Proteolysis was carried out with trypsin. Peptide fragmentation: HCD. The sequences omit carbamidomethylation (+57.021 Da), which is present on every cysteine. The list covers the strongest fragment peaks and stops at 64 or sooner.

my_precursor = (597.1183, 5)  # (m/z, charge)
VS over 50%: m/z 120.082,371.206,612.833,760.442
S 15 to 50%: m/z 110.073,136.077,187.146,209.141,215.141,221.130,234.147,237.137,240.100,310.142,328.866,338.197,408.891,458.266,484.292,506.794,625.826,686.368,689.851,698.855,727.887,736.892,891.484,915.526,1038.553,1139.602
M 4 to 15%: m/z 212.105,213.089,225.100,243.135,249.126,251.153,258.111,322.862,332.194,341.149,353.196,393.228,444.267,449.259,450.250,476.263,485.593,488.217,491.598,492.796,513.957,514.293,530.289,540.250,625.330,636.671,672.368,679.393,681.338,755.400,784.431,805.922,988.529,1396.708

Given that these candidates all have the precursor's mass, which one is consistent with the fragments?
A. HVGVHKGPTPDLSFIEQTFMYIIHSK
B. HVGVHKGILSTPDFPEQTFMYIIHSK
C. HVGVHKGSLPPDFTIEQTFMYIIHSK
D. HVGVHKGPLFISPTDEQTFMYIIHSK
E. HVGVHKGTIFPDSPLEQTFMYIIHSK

C - HVGVHKGSLPPDFTIEQTFMYIIHSK. Matches among the b and y ions: 15 for A, 12 for B, 23 for C, 12 for D and 15 for E.

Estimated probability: 99%
Assigned peaks:
m/z 110.073: H immonium
m/z 120.082: F immonium
m/z 136.077: Y immonium
m/z 187.146: TI-CO internal
m/z 209.141: a2
m/z 213.089: PD internal
m/z 215.141: TI internal
m/z 221.130: FT-CO internal
m/z 225.100: HS internal
m/z 234.147: y2
m/z 237.137: b2
m/z 240.100: EQ-H2O internal
m/z 243.135: IE internal
m/z 249.126: FT internal
m/z 251.153: IH internal
m/z 258.111: EQ internal
m/z 310.142: PPD internal
m/z 338.197: b10^3
m/z 353.196: y3-H2O
m/z 371.206: y3
m/z 393.228: b4
m/z 408.891: b12^3
m/z 449.259: b9-H2O^2
m/z 458.266: b9^2
m/z 484.292: y4
m/z 491.598: b14^3
m/z 506.794: b10^2
m/z 530.289: b5
m/z 612.833: b12^2
m/z 625.330: y10-H2O^2
m/z 625.826: y10-NH3^2
m/z 686.368: b13^2
m/z 689.851: y11-H2O^2
m/z 698.855: y11^2
m/z 727.887: b14-H2O^2
m/z 736.892: b14^2
m/z 755.400: y12^2
m/z 760.442: y6
m/z 784.431: b8-H2O
m/z 805.922: y13^2
m/z 891.484: y7
m/z 915.526: b9
m/z 1038.553: y8
m/z 1139.602: y9
m/z 1396.708: y11